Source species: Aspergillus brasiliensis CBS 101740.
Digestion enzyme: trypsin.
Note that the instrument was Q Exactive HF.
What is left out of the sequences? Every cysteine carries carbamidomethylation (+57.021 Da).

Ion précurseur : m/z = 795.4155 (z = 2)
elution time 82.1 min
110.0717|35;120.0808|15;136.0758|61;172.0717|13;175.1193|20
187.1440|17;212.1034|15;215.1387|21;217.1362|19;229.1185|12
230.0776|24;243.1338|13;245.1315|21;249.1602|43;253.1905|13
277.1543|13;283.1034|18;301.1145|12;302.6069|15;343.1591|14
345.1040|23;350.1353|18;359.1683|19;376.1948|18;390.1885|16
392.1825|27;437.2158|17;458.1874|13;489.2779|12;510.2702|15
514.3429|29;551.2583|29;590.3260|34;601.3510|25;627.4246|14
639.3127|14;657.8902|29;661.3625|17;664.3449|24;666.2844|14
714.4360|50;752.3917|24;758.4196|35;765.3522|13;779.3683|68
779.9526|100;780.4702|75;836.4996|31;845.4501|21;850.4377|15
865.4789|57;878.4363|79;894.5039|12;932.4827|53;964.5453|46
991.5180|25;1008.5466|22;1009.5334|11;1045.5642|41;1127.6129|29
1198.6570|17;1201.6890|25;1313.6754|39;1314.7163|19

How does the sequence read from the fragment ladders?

The neutral mass is 1588.816 Da for the 2+ precursor at m/z 795.4155.

For the y series, read from the C-terminus and start from water plus a proton (19.018):
y1 175.1193: +156.1015 = R
y 510.2702: +335.1509 = a gap that this step does not resolve
y 639.3127: +129.0425 = E
y 752.3917: +113.0790 = L/I
y 865.4789: +113.0872 = L/I
y 964.5453: +99.0664 = V
y 1127.6129: +163.0676 = Y
y 1198.6570: +71.0441 = A
y 1313.6754: +115.0184 = D
From the last y ion up to MH+: 276.15 = a mass that would fit L/I + Y

Reading the b ions from the N-terminus, with a proton (1.007) as the start:
b2 277.1543: +276.1470 = a mass that would fit L/I + Y
b3 392.1825: +115.0282 = D

What the steps support is [gap 276.1470]DAYVLLE[gap 335.1509]R; they leave the rest open. L is written for L/I.

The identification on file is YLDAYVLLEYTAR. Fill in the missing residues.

The gap of 276.1470 is YL, calculated 276.147.
The gap of 335.1509 is YTA, calculated 335.148.
Calculated mass 1588.814 Da; observed 1588.816 Da.

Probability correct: 0.99
Interpreted peaks:
175.1193 y(1)
510.2702 y(4)
639.3127 y(5)
752.3917 y(6)
865.4789 y(7)
964.5453 y(8)
1127.6129 y(9)
1198.6570 y(10)
1313.6754 y(11)
277.1543 b(2)
392.1825 b(3)
249.1602 a(2)
350.1353 internal DAY
136.0758 immonium Y